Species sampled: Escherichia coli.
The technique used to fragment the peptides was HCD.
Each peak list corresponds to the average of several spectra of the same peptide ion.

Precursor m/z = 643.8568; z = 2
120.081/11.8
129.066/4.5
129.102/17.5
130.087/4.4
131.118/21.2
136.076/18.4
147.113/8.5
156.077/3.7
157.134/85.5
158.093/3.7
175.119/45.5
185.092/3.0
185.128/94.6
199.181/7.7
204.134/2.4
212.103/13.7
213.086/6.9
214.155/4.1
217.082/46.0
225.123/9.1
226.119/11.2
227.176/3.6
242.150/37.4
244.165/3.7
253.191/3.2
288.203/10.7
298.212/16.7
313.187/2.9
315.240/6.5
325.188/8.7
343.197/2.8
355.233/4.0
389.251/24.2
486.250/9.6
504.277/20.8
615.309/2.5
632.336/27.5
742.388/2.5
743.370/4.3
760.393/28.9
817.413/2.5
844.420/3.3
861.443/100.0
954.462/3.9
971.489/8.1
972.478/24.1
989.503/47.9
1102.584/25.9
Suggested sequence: ALLQTQQDTIR
Certainty: 0.99
Formula: C54H95N17O19; Share of listed intensity explained: 80%; Order taken from the database: A1-L2
Interpreted peaks:
a2	157.134
y1-NH3	158.093
y1	175.119
b2	185.128
int(LL-CO)	199.181
int(LQ-CO)	214.155
int(DT)	217.082
int(LL)	227.176
int(LQ)	242.150
y2	288.203
b3	298.212
int(LQT-H2O)	325.188
int(LQT)	343.197
int(LLQ)	355.233
y3	389.251
y4	504.277
y5-NH3	615.309
y5	632.336
y6-H2O	742.388
y6-NH3	743.370
y6	760.393
y7-NH3	844.420
y7	861.443
y8-H2O	971.489
y8-NH3	972.478
y8	989.503
y9	1102.584